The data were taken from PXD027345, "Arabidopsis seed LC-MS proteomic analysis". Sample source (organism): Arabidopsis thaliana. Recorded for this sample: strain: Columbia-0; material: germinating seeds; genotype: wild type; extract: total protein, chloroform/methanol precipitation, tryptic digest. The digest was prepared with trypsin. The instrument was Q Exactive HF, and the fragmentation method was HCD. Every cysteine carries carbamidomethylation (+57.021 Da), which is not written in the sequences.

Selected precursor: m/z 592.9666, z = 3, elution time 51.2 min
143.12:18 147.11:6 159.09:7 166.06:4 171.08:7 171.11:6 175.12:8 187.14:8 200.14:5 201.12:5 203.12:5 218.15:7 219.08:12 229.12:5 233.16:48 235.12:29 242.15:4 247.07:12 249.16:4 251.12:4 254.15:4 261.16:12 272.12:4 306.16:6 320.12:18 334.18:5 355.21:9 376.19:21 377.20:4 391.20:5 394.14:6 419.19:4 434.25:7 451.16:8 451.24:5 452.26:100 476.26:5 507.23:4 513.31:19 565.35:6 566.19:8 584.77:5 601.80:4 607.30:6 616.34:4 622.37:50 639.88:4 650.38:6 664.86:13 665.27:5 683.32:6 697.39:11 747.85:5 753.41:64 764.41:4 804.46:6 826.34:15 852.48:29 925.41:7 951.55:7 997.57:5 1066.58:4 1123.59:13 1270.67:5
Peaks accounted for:
| m/z | ion |
|---|---|
| 147.11 | y1 +K |
| 218.15 | y2 +A |
| 355.21 | y3 +H |
| 452.26 | y4 +P |
| 565.35 | y5 +I |
| 622.37 | y6 +G |
| 753.41 | y7 +M |
| 852.48 | y8 +V |
| 951.55 | y9 +V |
| 1066.58 | y10 +D |
| 1123.59 | y11 +G |
| 1270.67 | y12 +F |
| 261.16 | b2 +FL |
| 376.19 | b3 +D |
| 507.23 | b4 +M |
| 826.34 | b7 +FGD |
| 925.41 | b8 +V |
| 200.14 | y2-18 |
| 201.12 | y2-17 |
| 434.25 | y4-18 |
| 233.16 | a2 |
| 143.12 | GI-28 internal |
| 171.11 | GI internal |
| 219.08 | DM-28 internal |
| 229.12 | LD internal |
| 235.12 | PH internal |
| 247.07 | DM internal |
| 272.12 | GDV internal |
| 306.16 | PHA internal |
| 320.12 | FGD internal |
| 394.14 | DMF internal |
| 419.19 | FGDV internal |
| 451.16 | DMFG internal |
Proposed peptide: FLDMFGDVVMGIPHAK (0.99)
Chemical formula: C82H125N19O21S2
Theoretical neutral mass: 1775.8739 Da
Precursor mass error: +2.3 ppm
Measured neutral mass: 1775.878 Da
Order taken from the database: F1-L2